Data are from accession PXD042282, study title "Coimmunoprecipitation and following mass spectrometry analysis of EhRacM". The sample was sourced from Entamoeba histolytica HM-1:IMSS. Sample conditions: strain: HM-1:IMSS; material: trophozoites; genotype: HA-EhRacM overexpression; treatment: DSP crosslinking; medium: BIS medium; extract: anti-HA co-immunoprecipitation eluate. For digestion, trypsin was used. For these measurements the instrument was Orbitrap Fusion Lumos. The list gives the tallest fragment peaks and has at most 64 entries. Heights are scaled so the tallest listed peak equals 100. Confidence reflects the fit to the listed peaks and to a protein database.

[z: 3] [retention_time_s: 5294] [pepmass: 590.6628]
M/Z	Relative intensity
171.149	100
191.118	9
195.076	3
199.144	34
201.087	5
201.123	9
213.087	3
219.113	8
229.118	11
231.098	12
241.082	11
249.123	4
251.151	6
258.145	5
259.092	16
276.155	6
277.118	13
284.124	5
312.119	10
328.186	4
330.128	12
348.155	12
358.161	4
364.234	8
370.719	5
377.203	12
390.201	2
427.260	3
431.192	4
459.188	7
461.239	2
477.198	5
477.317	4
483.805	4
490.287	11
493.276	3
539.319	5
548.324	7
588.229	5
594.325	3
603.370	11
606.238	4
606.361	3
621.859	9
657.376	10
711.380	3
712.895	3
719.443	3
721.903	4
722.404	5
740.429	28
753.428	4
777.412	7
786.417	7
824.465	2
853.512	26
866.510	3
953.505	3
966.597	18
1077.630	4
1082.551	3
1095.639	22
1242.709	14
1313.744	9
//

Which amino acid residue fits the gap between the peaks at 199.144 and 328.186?
Gap of 129.042 observed, consistent with residue mass 129.043 for glutamate (E).

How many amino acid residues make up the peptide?
A total of 15 residues.

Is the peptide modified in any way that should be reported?
No modification to report.

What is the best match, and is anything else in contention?
VVEEAFEIIHLLTEK (confidence 0.99)

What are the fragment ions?
171.149  a(2)
199.144  b(2)
740.429  y(6)
853.512  y(7)
1095.639  y(9)
966.597  y(8)
259.092  internal EE
1242.709  y(10)
277.118  internal FE
231.098  internal TE
377.203  y(3)
330.128  internal EEA
348.155  internal EAF
603.370  y(5)
229.118  internal VE
241.082  internal EE-18
490.287  y(4)
312.119  internal EEA-18
657.376  y(11)^2
201.123  internal VE-28
1313.744  y(11)
621.859  y(10)^2
191.118  internal AF-28
219.113  internal AF
364.234  internal IIH
548.324  y(9)^2
786.417  y(13)^2
777.412  y(13)-18^2
276.155  y(2)
251.151  internal IH
370.719  y(6)^2
258.145  y(2)-18
477.198  internal EEAF
539.319  y(9)-18^2
722.404  y(12)^2 iso1
201.087  internal EA
477.317  internal IIHL
358.161  internal VEE
249.123  internal FE-28
1077.630  y(9)-18
483.805  y(8)^2
328.186  b(3)
721.903  y(12)^2
427.260  y(7)^2
213.087  internal TE-18
712.895  y(12)-18^2
493.276  internal EIIH
461.239  internal AFEI
390.201  internal FEI

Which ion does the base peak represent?
The peak at m/z 171.149 belongs to a(2), i.e. the first 2 residues (VV), charge 1+, minus CO.